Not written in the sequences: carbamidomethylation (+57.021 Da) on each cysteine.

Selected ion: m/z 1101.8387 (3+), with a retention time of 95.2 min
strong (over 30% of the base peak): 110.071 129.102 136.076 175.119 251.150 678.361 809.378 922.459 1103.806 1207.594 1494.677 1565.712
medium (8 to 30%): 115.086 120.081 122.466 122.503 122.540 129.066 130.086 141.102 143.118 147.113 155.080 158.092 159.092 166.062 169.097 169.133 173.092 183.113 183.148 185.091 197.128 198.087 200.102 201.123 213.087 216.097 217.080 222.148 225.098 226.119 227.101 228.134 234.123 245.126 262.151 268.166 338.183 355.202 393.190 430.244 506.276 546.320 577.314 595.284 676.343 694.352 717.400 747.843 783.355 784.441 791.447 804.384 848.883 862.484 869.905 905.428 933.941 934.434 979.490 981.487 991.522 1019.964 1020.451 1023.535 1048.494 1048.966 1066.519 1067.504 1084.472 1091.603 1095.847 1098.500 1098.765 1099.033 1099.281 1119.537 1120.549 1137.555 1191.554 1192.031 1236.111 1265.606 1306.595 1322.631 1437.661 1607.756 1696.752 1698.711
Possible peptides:
* LHSQEVDLGSAQGDGLMAGN(+0.98)DSEEALTALMSR (prob. 85%)
Formula: C134H219N39O54S2; Monoisotopic mass: 3302.5031 Da; Error: -2.7 ppm; Species: Homo sapiens; Precursor neutral mass: 3302.494 Da; Order taken from the database: L1-H2, Q4-E5, N20-D21
Ion assignments:
- 175.119: y1
- 262.151: y2
- 393.190: y3
- 506.276: y4
- 577.314: y5
- 678.361: y6
- 791.447: y7
- 862.484: y8
- 991.522: y9
- 1120.549: y10
- 1207.594: y11
- 1565.712: y15
- 783.355: y15^2
- 1696.752: y16
- 848.883: y16^2
- 1019.964: y20^2
- 251.150: b2
- 338.183: b3
- 595.284: b5
- 694.352: b6
- 809.378: b7
- 922.459: b8
- 979.490: b9
- 1066.519: b10
- 1137.555: b11
- 1265.606: b12
- 1322.631: b13
- 1437.661: b14
- 1494.677: b15
- 747.843: b15^2
- 1607.756: b16
- 804.384: b16^2
- 869.905: b17^2
- 905.428: b18^2
- 933.941: b19^2
- 1048.966: b21^2
- 158.092: y1-NH3
- 245.126: y2-NH3
- 676.343: b6-H2O
- 1048.494: b10-H2O
- 1119.537: b11-H2O
- 1095.847: p-H2O^3
- 129.066: int AG
- 155.080: int TA-H2O
- 173.092: int TA
- 198.087: int SQ-H2O
- 200.102: int AQ
- 216.097: int SQ
- 217.080: int SE
- 225.098: int HS
- 110.071: imm H

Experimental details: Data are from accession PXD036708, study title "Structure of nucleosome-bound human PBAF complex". The sample is from Homo sapiens. The digestion used trypsin. Instrument and fragmentation method: Q Exactive, HCD.